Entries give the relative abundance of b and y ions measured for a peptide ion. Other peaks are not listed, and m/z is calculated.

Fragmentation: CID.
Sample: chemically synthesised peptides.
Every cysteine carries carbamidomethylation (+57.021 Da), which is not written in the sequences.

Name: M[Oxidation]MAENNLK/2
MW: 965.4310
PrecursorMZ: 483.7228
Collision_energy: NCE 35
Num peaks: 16
147.113 2 y1
260.197 2 y2
279.083 27 b2
309.166 1 y5++
344.685 1 y6++
350.120 18 b3
374.240 2 y3
410.205 1 y7++
479.163 1 b4
488.283 3 y4
593.206 1 b5
617.325 47 y5
688.362 100 y6
707.249 1 b6
819.403 8 y7
820.333 6 b7

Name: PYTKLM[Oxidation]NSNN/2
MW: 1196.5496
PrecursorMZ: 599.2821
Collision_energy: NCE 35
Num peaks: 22
247.104 11 y2
261.123 36 b2
302.179 1 b5++
334.136 10 y3
362.171 25 b3
375.696 2 b6++
432.718 5 b7++
448.179 24 y4
469.224 3 y8++
476.234 10 b8++
490.266 27 b4
533.255 57 b9++
550.756 33 y9++
603.350 8 b5
708.298 22 y6
750.385 61 b6
836.393 23 y7
864.428 31 b7
937.441 100 y8
951.460 23 b8
1065.503 11 b9
1100.504 17 y9

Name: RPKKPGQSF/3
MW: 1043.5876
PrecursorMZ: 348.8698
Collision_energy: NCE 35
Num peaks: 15
166.086 43 y1
253.118 21 y2
254.161 27 b2
255.679 38 b4++
304.206 43 b5++
332.177 29 y6++
382.256 10 b3
396.746 57 b7++
440.262 100 b8++
444.751 1 y8++
510.351 1 b4
535.251 18 y5
663.346 1 y6
664.425 1 b6
888.494 1 y8

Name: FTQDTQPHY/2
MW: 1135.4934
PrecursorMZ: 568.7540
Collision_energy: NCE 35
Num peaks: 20
182.081 1 y1
249.123 32 b2
272.629 1 y4++
319.140 11 y2
323.153 1 y5++
377.182 6 b3
416.193 100 y3
444.696 66 y7++
478.217 16 b8++
492.209 27 b4
495.220 33 y8++
544.251 24 y4
593.257 20 b5
645.299 37 y5
721.315 35 b6
760.326 69 y6
818.368 1 b7
888.385 78 y7
955.427 1 b8
989.432 7 y8

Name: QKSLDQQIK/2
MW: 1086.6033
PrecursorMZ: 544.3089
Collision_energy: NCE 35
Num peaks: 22
229.142 2 b4++
257.161 4 b2
260.197 2 y2
286.656 2 b5++
316.174 3 y5++
344.193 2 b3
350.685 1 b6++
388.255 3 y3
414.714 7 b7++
416.232 5 y7++
457.277 6 b4
471.256 8 b8++
480.280 8 y8++
516.314 100 y4
572.304 10 b5
631.341 7 y5
700.362 4 b6
744.425 5 y6
828.421 6 b7
831.457 19 y7
941.505 7 b8
959.552 6 y8

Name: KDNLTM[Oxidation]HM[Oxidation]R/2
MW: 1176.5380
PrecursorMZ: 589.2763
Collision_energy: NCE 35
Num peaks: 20
175.119 7 y1
236.132 1 b4++
244.129 4 b2
322.154 9 y2
354.152 1 y5++
358.172 3 b3
360.173 7 b6++
459.213 27 y3
467.715 60 y7++
471.256 6 b4
502.220 6 b8++
525.229 12 y8++
572.304 100 b5
606.249 1 y4
719.339 5 b6
820.380 10 y6
856.398 1 b7
934.423 37 y7
1003.434 7 b8
1049.450 19 y8

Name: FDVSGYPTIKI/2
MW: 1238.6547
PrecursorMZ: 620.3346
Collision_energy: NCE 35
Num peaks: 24
260.197 38 y2
263.103 35 b2
286.194 1 y5++
362.171 22 b3
367.726 1 y6++
373.281 5 y3
396.237 1 y7++
449.203 16 b4
474.329 5 y4
489.287 19 y9++
506.225 8 b5
546.800 1 y10++
554.787 7 b10++
571.381 93 y5
669.288 53 b6
734.445 20 y6
766.341 3 b7
791.466 56 y7
867.388 4 b8
878.498 100 y8
977.567 46 y9
980.472 52 b9
1092.594 5 y10
1108.567 7 b10

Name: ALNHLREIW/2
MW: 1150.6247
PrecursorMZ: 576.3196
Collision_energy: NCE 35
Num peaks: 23
185.128 2 b2
205.097 9 y1
275.161 1 b5++
299.171 2 b3
302.166 1 y4++
318.181 3 y2
353.211 3 b6++
358.708 1 y5++
417.733 52 b7++
427.238 11 y6++
436.230 5 b4
447.224 1 y3
474.275 100 b8++
484.259 25 y7++
540.801 4 y8++
549.314 9 b5
603.325 13 y4
705.415 6 b6
716.409 15 y5
834.458 10 b7
853.468 10 y6
947.542 17 b8
967.511 7 y7

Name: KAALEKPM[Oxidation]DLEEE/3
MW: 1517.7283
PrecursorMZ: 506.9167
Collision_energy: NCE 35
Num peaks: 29
148.060 3 y1
192.634 1 b4++
200.139 1 b2
257.155 1 b5++
271.176 1 b3
277.103 3 y2
321.203 1 b6++
384.261 1 b4
406.146 1 y3
443.247 1 b8++
500.760 3 b9++
503.724 1 y8++
513.303 2 b5
557.302 4 b10++
568.245 1 y9++
621.824 21 b11++
624.787 1 y10++
634.257 1 y5
641.398 1 b6
660.305 1 y11++
686.345 100 b12++
695.824 3 y12++
738.451 1 b7
781.292 1 y6
878.345 1 y7
885.486 1 b8
1000.513 1 b9
1006.440 1 y8
1242.640 1 b11

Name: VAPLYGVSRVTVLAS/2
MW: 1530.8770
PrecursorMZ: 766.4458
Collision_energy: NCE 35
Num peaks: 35
268.166 1 b3
290.171 8 y3
373.232 1 y7++
381.250 1 b4
389.239 3 y4
466.282 1 y9++
472.272 2 b9++
490.287 2 y5
521.806 1 b10++
544.313 2 b5
572.330 7 b11++
576.325 1 y11++
589.356 1 y6
601.334 1 b6
621.864 21 b12++
632.867 1 y12++
678.406 70 b13++
681.393 6 y13++
700.403 4 b7
713.924 100 b14++
716.912 1 y14++
745.457 1 y7
787.435 1 b8
832.489 2 y8
931.557 1 y9
943.536 5 b9
988.579 3 y10
1042.604 11 b10
1143.652 13 b11
1151.642 1 y11
1242.720 49 b12
1264.726 1 y12
1355.805 1 b13
1361.779 1 y13
1426.842 1 b14

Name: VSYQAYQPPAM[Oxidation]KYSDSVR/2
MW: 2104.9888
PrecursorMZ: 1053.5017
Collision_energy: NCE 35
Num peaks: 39
350.171 1 b3
361.219 5 y3
476.246 1 y4
478.230 2 b4
549.267 4 b5
563.278 2 y5
585.285 1 y10++
633.811 4 y11++
697.840 1 y12++
712.330 5 b6
726.342 4 y6
772.366 1 b13++
779.372 1 y13++
814.891 5 y14++
815.882 1 b14++
840.389 11 b7
854.437 3 y7
873.396 1 b15++
878.920 1 y15++
937.441 2 b8
960.451 4 y16++
966.446 1 b17++
1001.472 2 y8
1003.967 1 y17++
1072.509 1 y9
1105.531 3 b10
1169.562 6 y10
1252.567 1 b11
1266.615 100 y11
1380.662 1 b12
1394.673 7 y12
1543.725 1 b13
1557.737 6 y13
1628.774 3 y14
1630.757 1 b14
1745.784 6 b15
1756.832 1 y15
1832.816 1 b16
1931.884 1 b17

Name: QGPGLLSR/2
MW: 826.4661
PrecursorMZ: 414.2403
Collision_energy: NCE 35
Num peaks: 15
175.119 5 y1
186.087 4 b2
262.151 39 y2
283.140 1 b3
321.700 27 y6++
340.162 1 b4
350.211 2 y7++
375.235 100 y3
453.246 2 b5
488.319 7 y4
545.341 3 y5
566.330 3 b6
642.393 12 y6
653.362 1 b7
699.415 2 y7

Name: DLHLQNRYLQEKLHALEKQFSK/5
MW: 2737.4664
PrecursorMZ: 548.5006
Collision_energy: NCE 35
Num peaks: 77
191.110 1 y3++
213.127 1 y5+++
229.118 10 b2
234.145 15 y2
240.134 12 b4++
255.140 5 y4++
256.141 2 y6+++
293.159 1 b7+++
293.836 1 y7+++
304.164 3 b5++
317.515 1 y8+++
319.187 13 y5++
347.514 2 b8+++
361.185 2 b6++
363.201 16 y9+++
366.177 58 b3
381.213 30 y3
383.708 6 y6++
385.209 2 b9+++
400.896 24 y10+++
427.895 3 b10+++
439.236 11 b7++
440.250 20 y7++
470.909 2 b11+++
475.769 58 y8++
479.261 16 b4
486.609 1 y12+++
509.272 38 y4
513.607 9 b12+++
520.767 47 b8++
529.295 23 y13+++
544.298 1 y9++
551.302 2 b13+++
577.309 34 b9++
596.988 98 b14+++
600.840 70 y10++
607.320 19 b5
620.667 67 b15+++
621.344 100 y15+++
637.367 38 y5
641.339 18 b10++
658.362 33 b16+++
664.888 18 y11++
673.378 8 y16+++
701.376 61 b17+++
705.860 65 b11++
711.392 46 y17+++
721.363 10 b6
729.409 18 y12++
744.075 19 b18+++
754.078 59 y18+++
766.409 44 y6
769.907 7 b12++
791.773 31 y19+++
793.438 9 y13++
826.449 7 b13++
835.784 3 b20+++
837.459 1 y20+++
849.981 1 y14++
875.154 1 y21+++
877.464 3 b7
879.493 18 y7
894.979 5 b14++
930.497 3 b15++
931.512 2 y15++
950.531 15 y8
987.039 3 b16++
1009.563 1 y16++
1040.527 2 b8
1051.561 10 b17++
1066.584 1 y17++
1087.589 2 y9
1115.608 1 b18++
1153.611 3 b9
1200.674 1 y10
1281.670 1 b10
1410.712 1 b11